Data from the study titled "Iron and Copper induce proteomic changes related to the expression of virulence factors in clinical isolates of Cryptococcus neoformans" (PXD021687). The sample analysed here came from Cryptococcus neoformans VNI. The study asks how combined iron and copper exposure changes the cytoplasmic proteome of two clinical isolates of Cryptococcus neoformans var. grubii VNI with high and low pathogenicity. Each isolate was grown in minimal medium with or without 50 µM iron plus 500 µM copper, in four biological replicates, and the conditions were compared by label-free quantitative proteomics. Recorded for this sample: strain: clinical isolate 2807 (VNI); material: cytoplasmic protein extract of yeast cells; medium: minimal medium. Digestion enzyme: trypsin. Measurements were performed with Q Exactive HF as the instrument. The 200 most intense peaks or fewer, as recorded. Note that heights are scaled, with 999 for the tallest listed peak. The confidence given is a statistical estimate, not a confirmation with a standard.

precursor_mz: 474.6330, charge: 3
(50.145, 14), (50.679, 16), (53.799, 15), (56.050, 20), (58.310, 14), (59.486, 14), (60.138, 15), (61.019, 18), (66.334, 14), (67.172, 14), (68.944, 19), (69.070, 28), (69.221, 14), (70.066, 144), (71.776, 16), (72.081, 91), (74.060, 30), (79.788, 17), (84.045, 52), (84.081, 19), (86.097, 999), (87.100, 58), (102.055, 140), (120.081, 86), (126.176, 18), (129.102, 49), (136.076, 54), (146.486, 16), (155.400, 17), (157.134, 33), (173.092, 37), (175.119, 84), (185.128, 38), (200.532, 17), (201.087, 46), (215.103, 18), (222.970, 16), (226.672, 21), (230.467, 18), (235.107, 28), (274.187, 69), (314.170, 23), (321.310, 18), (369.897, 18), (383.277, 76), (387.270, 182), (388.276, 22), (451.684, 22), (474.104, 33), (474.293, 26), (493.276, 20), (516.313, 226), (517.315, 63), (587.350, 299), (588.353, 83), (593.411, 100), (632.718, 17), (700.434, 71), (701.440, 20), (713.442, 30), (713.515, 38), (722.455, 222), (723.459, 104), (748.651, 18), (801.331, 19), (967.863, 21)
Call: LRLPLEIAEIVR
Posterior probability: 99%
Chemical formula: C65H116N18O17; Theoretical neutral mass: 1420.8766 Da; Precursor mass error: +0.4 ppm; Intensity explained: 78%; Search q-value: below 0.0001; Protein: Oxidoreductase (CNAG_00154, J9VG20); Location: 259-270; Precursor neutral mass: 1420.877 Da; Order not fixed by the main ion series: L1-L3, P4-L5
Interpreted peaks:
- 70.066: Imm-P
- 72.081: Imm-V
- 84.045: Imm-E-H2O
- 86.097: Imm-L/I
- 87.100: Imm-L/I iso1
- 102.055: Imm-E
- 157.134: int IA-CO
- 173.092: int AE-CO
- 175.119: y1
- 185.128: int IA
- 201.087: int AE
- 274.187: y2
- 314.170: int EIA
- 383.277: b3
- 387.270: y3
- 388.276: y3 iso1
- 516.313: y4
- 517.315: y4 iso1
- 587.350: y5
- 588.353: y5 iso1
- 593.411: b5
- 700.434: y6
- 701.440: y6 iso1
- 722.455: b6
- 723.459: b6 iso1